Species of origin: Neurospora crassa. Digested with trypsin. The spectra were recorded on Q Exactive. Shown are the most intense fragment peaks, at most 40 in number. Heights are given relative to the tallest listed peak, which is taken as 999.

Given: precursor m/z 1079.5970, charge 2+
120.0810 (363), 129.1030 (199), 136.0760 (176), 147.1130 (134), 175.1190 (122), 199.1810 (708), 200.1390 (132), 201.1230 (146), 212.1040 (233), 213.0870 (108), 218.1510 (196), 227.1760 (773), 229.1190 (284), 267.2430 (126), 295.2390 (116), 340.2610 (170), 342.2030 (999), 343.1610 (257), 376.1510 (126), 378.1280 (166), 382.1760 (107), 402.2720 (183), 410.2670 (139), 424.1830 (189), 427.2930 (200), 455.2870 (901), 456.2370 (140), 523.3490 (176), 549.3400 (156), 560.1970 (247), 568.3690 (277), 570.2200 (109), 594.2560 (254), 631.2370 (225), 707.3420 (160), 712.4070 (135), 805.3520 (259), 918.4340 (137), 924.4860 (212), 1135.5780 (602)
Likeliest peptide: LILDLLNDIPNPDYFAIAK
Match probability: 0.99
Elemental formula: C102H160N22O29 | Monoisotopic mass: 2157.1722 Da | Precursor mass error: +3.4 ppm | Intensity explained: 81% | From protein: 26S proteasome regulatory subunit RPN2 (rpn-2, Q7S0G3) | Location: 284-302 | Species: Neurospora crassa | Neutral mass: 2157.179 Da | Order taken from the database: L6-I9, P10-N11, P12-D13, A16-I17
Fragment matches: 342.2030: internal-ILD | 455.2870: b4 | 227.1760: b2 | 199.1810: a2 | 1135.5780: y10 | 120.0810: immonium F | 229.1190: internal-LD | 568.3690: b5 | 343.1610: internal-LND | 594.2560: internal-PDYFA | 212.1040: internal-PN | 924.4860: y8 | 427.2930: a4 | 129.1030: y1-H2O | 218.1510: y2 | 424.1830: internal-PNPD | 402.2720: y4 | 136.0760: immonium Y | 340.2610: b3 | 707.3420: internal-PDYFAI | 549.3400: y5 | 201.1230: y2-NH3 | 712.4070: y6 | 147.1130: y1 | 200.1390: y2-H2O | 376.1510: internal-PDY | 213.0870: internal-PD | 382.1760: internal-YFA